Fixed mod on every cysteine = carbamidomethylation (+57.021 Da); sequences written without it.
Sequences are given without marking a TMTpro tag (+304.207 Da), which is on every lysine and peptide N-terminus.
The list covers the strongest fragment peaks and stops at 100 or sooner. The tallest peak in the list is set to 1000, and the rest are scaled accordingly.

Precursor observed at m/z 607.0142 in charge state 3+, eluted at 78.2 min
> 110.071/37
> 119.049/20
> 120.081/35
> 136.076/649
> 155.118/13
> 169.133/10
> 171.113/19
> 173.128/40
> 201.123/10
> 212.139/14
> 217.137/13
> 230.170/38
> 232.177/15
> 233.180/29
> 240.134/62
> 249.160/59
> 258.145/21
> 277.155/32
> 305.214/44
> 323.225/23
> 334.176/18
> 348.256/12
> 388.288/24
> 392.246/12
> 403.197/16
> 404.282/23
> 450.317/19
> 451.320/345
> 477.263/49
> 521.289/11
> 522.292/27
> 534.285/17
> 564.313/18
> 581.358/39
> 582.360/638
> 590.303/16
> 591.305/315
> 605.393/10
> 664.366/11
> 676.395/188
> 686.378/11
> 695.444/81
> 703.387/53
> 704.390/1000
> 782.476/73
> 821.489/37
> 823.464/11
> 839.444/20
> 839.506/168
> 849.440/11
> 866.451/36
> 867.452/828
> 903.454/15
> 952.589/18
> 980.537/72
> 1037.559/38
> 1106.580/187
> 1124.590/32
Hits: {"GDGGIYIGSIMK": "99%"}
Mods: only the fixed ones; Theoretical neutral mass: 1818.0207 Da; Precursor error: +0.1 ppm; Intensity explained: 86%; Bonds covered: 10 of 11; Measured neutral mass: 1818.021 Da; Stretches of unproven order: G1-D2
Ion assignments: immonium Y at 136.076; internal-GI at 171.113; internal-SI-CO at 173.128; internal-SI at 201.123; internal-IGS-H2O at 240.134; internal-IY-CO at 249.160; internal-IGS at 258.145; internal-IY at 277.155; whole tag at 305.214; internal-GIY at 334.176; y1 at 451.320; b2 at 477.263; b3 at 534.285; y2 at 582.360; b4 at 591.305; a5 at 676.395; b5-H2O at 686.378; y3 at 695.444; b5 at 704.390; y4 at 782.476; y5-H2O at 821.489; b6-H2O at 849.440; b6 at 867.452; y6 at 952.589; b7 at 980.537; b8 at 1037.559; b9-H2O at 1106.580; b9 at 1124.590

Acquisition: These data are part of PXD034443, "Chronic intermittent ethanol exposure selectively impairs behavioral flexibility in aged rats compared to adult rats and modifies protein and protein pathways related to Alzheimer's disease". Derived from Rattus norvegicus. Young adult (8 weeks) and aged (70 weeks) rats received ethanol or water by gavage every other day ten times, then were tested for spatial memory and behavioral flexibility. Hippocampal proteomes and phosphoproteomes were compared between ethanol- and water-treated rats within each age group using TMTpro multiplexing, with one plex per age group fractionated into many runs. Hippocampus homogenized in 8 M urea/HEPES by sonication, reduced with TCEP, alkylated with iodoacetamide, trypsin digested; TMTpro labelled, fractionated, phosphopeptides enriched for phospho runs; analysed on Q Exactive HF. Conditions of this sample: material: hippocampus; time: aged (70 weeks old at start); tmt mix: ethanol gavage and water gavage rats; fraction: 10. Protease used: trypsin. Instrument | Q Exactive HF.